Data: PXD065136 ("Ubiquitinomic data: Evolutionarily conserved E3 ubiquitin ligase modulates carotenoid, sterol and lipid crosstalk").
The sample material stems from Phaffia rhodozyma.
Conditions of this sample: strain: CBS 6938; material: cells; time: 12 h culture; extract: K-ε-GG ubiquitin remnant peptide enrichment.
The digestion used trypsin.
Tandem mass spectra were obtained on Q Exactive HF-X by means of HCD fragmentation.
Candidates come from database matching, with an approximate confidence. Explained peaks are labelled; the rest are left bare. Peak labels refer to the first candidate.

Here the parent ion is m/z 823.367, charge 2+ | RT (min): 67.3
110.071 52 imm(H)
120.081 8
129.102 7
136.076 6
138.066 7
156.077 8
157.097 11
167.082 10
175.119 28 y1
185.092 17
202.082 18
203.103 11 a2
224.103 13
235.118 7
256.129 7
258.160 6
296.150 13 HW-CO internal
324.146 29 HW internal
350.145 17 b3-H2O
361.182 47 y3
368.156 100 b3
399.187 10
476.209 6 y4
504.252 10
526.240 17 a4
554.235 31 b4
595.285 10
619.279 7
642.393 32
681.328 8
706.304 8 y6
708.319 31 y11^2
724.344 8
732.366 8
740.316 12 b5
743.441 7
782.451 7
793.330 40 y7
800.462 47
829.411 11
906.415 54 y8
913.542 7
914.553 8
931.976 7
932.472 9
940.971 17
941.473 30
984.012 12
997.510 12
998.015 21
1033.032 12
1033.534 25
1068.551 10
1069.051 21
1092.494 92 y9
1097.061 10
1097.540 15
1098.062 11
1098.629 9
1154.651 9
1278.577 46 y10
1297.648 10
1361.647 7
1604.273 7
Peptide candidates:
1. TEHWWLSTEDGER: almost certain
Modified residues: none; Molecular formula: C72H100N20O25; Monoisotopic mass: 1644.7168 Da; Explained intensity: 53%; Backbone bonds with an ion: 9 of 12; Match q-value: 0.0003; Organism: Phaffia rhodozyma; Observed mass: 1644.719 Da; Order not shown by the fragments: T1-E2, T8-E9, G11-E12